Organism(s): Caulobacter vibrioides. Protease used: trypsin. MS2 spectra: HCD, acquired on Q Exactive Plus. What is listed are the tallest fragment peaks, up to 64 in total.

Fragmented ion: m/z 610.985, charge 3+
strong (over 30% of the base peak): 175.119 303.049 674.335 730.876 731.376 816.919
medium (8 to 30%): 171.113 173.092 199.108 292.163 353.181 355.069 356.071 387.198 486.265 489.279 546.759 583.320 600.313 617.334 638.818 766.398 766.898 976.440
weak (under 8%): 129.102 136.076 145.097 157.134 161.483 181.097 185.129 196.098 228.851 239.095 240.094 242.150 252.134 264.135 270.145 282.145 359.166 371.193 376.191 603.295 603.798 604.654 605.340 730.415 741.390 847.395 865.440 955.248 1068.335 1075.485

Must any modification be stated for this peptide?
No, nothing to report.

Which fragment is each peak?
{"imm(Y)": 136.076, "TA-CO internal": 145.097, "AI-CO internal": 157.134, "a2": 171.113, "TA internal": 173.092, "y1": 175.119, "b2-H2O": 181.097, "AI internal": 185.129, "b2": 199.108, "AIG internal": 242.150, "PTA-H2O internal": 252.134, "PTA internal": 270.145, "b3-H2O": 282.145, "b4-H2O": 353.181, "b4": 371.193, "y3": 387.198, "y9(2+)": 546.759, "y10(2+)": 603.295, "y10(2+) isotope": 603.798, "y11(2+)": 638.818, "y12(2+)": 674.335, "y13(2+)": 730.876, "y13(2+) isotope": 731.376, "y14(2+)": 766.398, "y14(2+) isotope": 766.898, "y15(2+)": 816.919, "y16(2+)": 865.440, "y9-NH3": 1075.485}

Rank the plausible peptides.
1) TPTAIAAIGEYAREPDR [firm, 99%]

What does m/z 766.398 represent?
The annotation at m/z 766.398 is y14(2+), which stands for the last 14 residues (AIAAIGEYAREPDR), charge 2+.

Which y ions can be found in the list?
y1, y3, y9, y10, y11, y12, y13, y14, y15 and y16.

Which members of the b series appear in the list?
b2 and b4.